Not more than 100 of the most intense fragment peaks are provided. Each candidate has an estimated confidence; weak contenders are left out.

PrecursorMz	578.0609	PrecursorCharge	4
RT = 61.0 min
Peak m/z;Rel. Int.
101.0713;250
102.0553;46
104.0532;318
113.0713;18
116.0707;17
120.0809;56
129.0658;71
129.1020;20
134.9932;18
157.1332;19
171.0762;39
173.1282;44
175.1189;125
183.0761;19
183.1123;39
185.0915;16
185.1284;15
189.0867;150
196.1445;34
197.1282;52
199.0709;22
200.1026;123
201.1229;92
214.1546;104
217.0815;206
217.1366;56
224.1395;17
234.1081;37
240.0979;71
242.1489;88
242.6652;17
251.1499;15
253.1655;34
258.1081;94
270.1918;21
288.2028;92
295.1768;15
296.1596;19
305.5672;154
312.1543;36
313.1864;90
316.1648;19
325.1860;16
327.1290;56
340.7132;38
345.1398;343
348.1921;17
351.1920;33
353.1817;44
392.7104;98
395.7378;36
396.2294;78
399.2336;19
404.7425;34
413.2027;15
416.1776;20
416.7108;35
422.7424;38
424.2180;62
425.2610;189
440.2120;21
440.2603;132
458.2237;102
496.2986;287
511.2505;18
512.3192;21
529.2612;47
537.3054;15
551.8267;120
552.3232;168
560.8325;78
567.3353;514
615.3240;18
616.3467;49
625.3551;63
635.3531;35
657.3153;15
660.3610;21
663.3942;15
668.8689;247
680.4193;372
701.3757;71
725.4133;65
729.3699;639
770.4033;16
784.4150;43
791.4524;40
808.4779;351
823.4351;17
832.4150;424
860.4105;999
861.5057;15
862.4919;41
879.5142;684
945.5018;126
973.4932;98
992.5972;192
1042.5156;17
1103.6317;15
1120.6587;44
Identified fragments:
- 175.1189: y1 +R
- 288.2028: y2 +L
- 425.2610: y3 +H
- 496.2986: y4 +A
- 567.3353: y5 +A
- 680.4193: y6 +L
- 340.7132: y6^2
- 808.4779: y7 +Q
- 404.7425: y7^2
- 879.5142: y8 +A
- 440.2603: y8^2
- 992.5972: y9 +I
- 1120.6587: y10 +Q
- 560.8325: y10^2
- 625.3551: y11^2 +E
- 668.8689: y12^2 +S
- 725.4133: y13^2 +I
- 270.1918: b2 +IR
- 399.2336: b3 +E
- 512.3192: b4 +L
- 615.3240: b5 +C
- 729.3699: b7 +GG
- 860.4105: b8 +M
- 973.4932: b9 +I
- 663.3942: y6-17
- 791.4524: y7-17
- 396.2294: y7-17^2
- 862.4919: y8-17
- 1103.6317: y10-17
- 552.3232: y10-17^2
- 616.3467: y11-18^2
- 660.3610: y12-17^2
- 253.1655: b2-17
- 1042.5156: b10-18
- 701.3757: a7
- 832.4150: a8
- 945.5018: a9
- 157.1332: int IA-28
- 173.1282: int IS-28
- 183.1123: int IS-18
- 185.1284: int IA
- 189.0867: int SE-28
- 199.0709: int SE-18
- 200.1026: int AQ
- 201.1229: int IS
- 214.1546: int QI-28
- 217.0815: int SE
- 240.0979: int EQ-18
- 242.1489: int QI
- 251.1499: int HL
- 258.1081: int EQ
- 313.1864: int QIA
- 327.1290: int SEQ-18
- 345.1398: int SEQ
- 458.2237: int ISEQ
- 101.0713: imm Q
- 102.0553: imm E
- 104.0532: imm M
First choice: IRELCGGMISEQIAQLAAHLR
Match confidence: 99%
Precursor error: +0.0 ppm; Matched intensity: 85%; Bond coverage: 18 of 20; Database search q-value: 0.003; Residues whose order the peaks leave open: I1-R2

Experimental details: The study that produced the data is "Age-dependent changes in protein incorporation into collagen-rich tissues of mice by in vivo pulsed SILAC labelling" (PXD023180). Species sampled: Mus musculus. Conditions of this sample: treatment: pulsed SILAC heavy lysine diet. Proteolysis: trypsin. The fragments were produced by HCD.